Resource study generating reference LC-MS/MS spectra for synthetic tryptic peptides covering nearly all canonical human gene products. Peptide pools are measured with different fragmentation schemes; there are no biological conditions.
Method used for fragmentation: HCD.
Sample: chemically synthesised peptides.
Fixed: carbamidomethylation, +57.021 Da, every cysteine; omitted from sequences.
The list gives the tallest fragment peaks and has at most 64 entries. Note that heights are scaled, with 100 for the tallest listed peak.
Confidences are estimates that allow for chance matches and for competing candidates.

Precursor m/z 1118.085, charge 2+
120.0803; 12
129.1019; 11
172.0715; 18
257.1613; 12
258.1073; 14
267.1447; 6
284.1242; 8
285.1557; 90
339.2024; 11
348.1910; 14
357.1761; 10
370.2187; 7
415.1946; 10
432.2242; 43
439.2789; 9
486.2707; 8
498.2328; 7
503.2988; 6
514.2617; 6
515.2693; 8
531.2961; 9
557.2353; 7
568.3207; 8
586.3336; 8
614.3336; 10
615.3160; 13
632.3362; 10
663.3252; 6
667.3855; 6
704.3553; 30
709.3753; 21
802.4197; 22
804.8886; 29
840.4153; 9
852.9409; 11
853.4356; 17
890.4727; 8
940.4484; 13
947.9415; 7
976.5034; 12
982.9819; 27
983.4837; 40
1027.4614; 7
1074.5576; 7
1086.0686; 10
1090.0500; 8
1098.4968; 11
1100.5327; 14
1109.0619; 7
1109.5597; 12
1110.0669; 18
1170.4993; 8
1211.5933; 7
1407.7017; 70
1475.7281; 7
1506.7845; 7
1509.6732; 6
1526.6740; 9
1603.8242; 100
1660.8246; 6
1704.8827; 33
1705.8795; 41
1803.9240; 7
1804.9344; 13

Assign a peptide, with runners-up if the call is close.
NGLFVTPVPVLAAQRDYCSK
Assignment confidence: very strong

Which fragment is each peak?
557.24 y4
1027.46 y8
1098.50 y9
1211.59 y10
1407.70 y12
704.36 y12++
1506.78 y13
1603.82 y14
802.42 y14++
1704.88 y15
852.94 y15++
1803.92 y16
172.07 b2
285.16 b3
432.22 b4
531.30 b5
632.34 b6
129.10 y1-H2O
267.14 b3-H2O
415.19 b4-NH3
514.26 b5-NH3
614.33 b6-H2O
615.32 b6-NH3
257.16 a3
503.30 a5
1109.56 precursor-NH3++
348.19 internal-FVT
120.08 imm(F)
853.44 y15++ M+1
1110.07 precursor-NH3++ M+1
1705.88 y15 M+1
1804.93 y16 M+1

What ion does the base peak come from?
The ion observed at m/z 1603.8242 is y14. It represents the last 14 residues (PVPVLAAQRDYCSK), charge 1+.